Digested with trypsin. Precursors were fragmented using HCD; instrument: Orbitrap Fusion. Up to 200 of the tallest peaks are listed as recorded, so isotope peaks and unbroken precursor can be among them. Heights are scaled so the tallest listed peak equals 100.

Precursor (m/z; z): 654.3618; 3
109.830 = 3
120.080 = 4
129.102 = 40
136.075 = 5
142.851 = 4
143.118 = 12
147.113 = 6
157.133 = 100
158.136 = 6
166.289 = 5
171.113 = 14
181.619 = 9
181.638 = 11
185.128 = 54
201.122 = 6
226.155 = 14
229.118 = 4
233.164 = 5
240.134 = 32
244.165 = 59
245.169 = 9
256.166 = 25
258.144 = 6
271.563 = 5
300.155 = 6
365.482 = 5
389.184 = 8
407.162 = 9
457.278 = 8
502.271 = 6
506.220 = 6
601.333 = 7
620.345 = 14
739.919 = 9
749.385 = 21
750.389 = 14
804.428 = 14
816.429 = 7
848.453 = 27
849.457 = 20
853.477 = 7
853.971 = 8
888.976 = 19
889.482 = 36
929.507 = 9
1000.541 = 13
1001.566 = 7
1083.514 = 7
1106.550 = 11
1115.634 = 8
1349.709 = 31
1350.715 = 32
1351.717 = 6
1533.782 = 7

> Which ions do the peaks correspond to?
120.08 [Imm-F], 129.10 [y1-18], 136.08 [Imm-Y], 143.12 [internal AV-28], 147.11 [y1], 157.13 [a2], 158.14 [a2 13C], 171.11 [internal AV], 185.13 [b2], 201.12 [internal VE-28], 226.16 [y2-18], 229.12 [internal VE], 240.13 [internal EK-18], 244.17 [y2], 245.17 [y2 13C], 256.17 [b3], 258.14 [internal EK], 300.16 [internal AVE], 389.18 [internal PGSF], 457.28 [y4], 601.33 [internal PGSFIV], 620.35 [y5], 749.39 [y6], 750.39 [y6 13C], 848.45 [y7], 849.46 [y7 13C], 853.48 [b9], 888.98 [y16^2+], 889.48 [y16^2+ 13C], 1000.54 [b10], 1349.71 [y12], 1350.72 [y12 13C], 1351.72 [y12 13C2]

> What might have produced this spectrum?
ALAVEKPGSFIVEYNVPK
Reliability: firm, 99%
Other possibilities: none

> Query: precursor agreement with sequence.
Calc. m/z 654.3629, error -1.7 ppm.

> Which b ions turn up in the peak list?
b2, b3, b9 and b10.

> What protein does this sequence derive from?
Outer envelope pore protein 24B, chloroplastic (OEP24B, Q8H0Y1), residues 50 to 67; number of other genes with the same peptide: 3.

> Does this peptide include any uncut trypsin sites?
Zero missed sites.